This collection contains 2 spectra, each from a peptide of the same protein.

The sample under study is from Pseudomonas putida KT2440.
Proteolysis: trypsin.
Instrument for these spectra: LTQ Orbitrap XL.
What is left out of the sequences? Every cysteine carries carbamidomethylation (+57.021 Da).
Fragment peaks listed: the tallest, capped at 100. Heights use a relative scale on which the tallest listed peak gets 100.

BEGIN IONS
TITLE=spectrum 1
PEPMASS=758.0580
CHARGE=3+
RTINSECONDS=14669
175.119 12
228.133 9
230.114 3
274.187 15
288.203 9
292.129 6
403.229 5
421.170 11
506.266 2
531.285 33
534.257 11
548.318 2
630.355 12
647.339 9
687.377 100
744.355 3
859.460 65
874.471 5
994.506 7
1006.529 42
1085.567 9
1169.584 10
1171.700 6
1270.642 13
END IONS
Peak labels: 175.119 (y1) | 274.187 (y2) | 403.229 (y3) | 531.285 (y4) | 630.355 (y5) | 687.377 (y6) | 859.460 (y8) | 1006.529 (y9) | 1169.584 (y10) | 1270.642 (y11) | 292.129 (b3) | 421.170 (b4) | 534.257 (b5) | 647.339 (b6) | 874.471 (b8) | 744.355 (b7-NH3) | 1085.567 (b10-H2O) | 228.133 (LN internal) | 230.114 (QT internal)
Peptide call: AGYELLNLQTYFTAGVQEVR, secure

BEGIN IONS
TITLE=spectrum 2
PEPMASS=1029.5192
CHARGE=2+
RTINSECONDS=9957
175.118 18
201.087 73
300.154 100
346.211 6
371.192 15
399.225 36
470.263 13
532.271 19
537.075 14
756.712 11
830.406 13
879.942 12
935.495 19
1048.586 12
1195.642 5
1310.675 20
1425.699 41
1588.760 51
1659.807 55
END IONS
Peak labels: 346.211 (y4) | 532.271 (y6) | 935.495 (y9) | 1048.586 (y10) | 1195.642 (y11) | 1310.675 (y12) | 1425.699 (y13) | 1588.760 (y14) | 1659.807 (y15) | 830.406 (y15²⁺) | 879.942 (y16²⁺) | 201.087 (b2) | 300.154 (b3) | 399.225 (b4) | 470.263 (b5)
Peptide call: AEVVAYDDFIQFKGEAGAK, probable

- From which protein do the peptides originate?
  Ribosome-binding ATPase YchF (ychF, Q88PX9).

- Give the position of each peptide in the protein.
  AGYELLNLQTYFTAGVQEVR (275-294), AEVVAYDDFIQFKGEAGAK (322-340).

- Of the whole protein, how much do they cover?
  Covered: 39 of 366 residues = 11%.